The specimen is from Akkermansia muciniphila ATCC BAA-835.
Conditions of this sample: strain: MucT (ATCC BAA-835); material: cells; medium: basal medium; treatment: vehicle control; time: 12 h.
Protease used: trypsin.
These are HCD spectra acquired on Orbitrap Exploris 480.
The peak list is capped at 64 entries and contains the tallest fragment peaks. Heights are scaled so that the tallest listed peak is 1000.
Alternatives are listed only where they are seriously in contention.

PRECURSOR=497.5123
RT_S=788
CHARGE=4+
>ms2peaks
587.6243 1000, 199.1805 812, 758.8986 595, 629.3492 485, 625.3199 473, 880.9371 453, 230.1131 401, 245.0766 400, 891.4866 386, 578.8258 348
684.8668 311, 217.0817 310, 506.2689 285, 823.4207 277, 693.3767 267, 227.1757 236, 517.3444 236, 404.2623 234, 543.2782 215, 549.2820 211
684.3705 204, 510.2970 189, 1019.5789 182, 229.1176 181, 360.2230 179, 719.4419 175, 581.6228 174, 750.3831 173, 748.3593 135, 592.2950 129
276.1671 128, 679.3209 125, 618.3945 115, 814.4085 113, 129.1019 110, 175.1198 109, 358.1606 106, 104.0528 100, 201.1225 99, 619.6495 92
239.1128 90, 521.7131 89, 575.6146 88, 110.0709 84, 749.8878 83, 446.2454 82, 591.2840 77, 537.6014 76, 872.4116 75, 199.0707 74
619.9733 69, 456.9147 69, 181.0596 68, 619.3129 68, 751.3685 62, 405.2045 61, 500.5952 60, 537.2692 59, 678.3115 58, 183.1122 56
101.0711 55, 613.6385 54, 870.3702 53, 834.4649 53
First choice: ILDEMQTHKGDTTLKTR
Probability correct: 0.99
Close rivals: nothing close
Theoretical neutral mass: 1986.0204 Da
Mass error: -0.2 ppm
Cleavages seen: 16 of 16
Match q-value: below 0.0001
From protein: Bifunctional purine biosynthesis protein PurH (purH, B2URE6)
Position in protein: 154-170
Species: Akkermansia muciniphila
Precursor neutral mass: 1986.020 Da
Residues the ladder does not order: none
Ion assignments: 175.1198 [y1 +R], 276.1671 [y2 +T], 404.2623 [y3 +K], 517.3444 [y4 +L], 618.3945 [y5 +T], 719.4419 [y6 +T], 360.2230 [y6(2+)], 834.4649 [y7 +D], 891.4866 [y8 +G], 446.2454 [y8(2+)], 1019.5789 [y9 +K], 510.2970 [y9(2+)], 578.8258 [y10(2+) +H], 629.3492 [y11(2+) +T], 693.3767 [y12(2+) +Q], 758.8986 [y13(2+) +M], 506.2689 [y13(3+)], 823.4207 [y14(2+) +E], 549.2820 [y14(3+)], 880.9371 [y15(2+) +D], 587.6243 [y15(3+)], 625.3199 [y16(3+) +L], 227.1757 [b2 +IL], 684.3705 [y12-H2O(2+)], 684.8668 [y12-NH3(2+)], 749.8878 [y13-H2O(2+)], 750.3831 [y13-NH3(2+)], 814.4085 [y14-H2O(2+)], 199.1805 [a2], 199.0707 [internal DT-H2O], 201.1225 [internal LD-CO], 217.0817 [internal DT], 229.1176 [internal LD], 230.1131 [internal QT], 239.1128 [internal TH], 245.0766 [internal DE], 358.1606 [internal LDE], 101.0711 [immonium Q], 104.0528 [immonium M], 110.0709 [immonium H]